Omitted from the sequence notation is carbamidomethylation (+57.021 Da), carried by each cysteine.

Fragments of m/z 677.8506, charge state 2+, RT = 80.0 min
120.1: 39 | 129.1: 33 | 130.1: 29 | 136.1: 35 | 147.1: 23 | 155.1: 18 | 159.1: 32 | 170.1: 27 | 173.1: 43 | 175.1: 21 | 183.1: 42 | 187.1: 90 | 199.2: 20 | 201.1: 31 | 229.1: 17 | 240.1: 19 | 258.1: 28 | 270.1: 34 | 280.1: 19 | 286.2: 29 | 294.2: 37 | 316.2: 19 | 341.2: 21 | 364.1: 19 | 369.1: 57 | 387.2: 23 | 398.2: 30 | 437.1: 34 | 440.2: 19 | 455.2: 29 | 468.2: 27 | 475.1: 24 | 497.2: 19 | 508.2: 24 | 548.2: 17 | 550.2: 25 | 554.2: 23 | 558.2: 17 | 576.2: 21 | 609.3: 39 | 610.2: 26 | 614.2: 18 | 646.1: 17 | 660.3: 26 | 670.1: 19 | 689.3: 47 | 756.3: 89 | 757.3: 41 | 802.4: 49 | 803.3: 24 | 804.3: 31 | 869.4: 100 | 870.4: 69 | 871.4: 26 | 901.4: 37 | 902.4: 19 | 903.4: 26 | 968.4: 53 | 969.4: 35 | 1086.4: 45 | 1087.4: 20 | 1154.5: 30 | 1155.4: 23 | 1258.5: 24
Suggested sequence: EAGEVLFTDVFK (prob. 99%)
Modified residues: none; Intensity explained: 41%; Cleavages seen: 9 of 11; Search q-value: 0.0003; From protein: RRM domain-containing protein (A0A913X1Y6); Protein positions: 134-145; Residues the ladder does not order: E1-A2, D9-V10
Identified fragments:
ion	m/z
y1	147.1
y2	294.2
y4	508.2
y5	609.3
y6	756.3
y7	869.4
y8	968.4
y10	1154.5
b2	201.1
b3	258.1
b4	387.2
b3-H2O	240.1
b4-H2O	369.1
b5-H2O	468.2
a2	173.1
immonium F	120.1
y6 M+1	757.3
y7 M+1	870.4
y8 M+1	969.4
y10 M+1	1155.4

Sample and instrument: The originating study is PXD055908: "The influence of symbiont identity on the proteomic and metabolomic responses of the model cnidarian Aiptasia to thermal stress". Species sampled: Exaiptasia diaphana. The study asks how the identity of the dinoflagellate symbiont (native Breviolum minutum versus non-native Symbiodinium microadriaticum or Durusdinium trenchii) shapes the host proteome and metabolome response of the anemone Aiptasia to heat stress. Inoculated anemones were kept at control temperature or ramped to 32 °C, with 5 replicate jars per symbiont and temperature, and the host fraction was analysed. The sample was digested using trypsin. Acquisition: HCD on Orbitrap Fusion Lumos. Fragment m/z values are accurate only to about 0.5.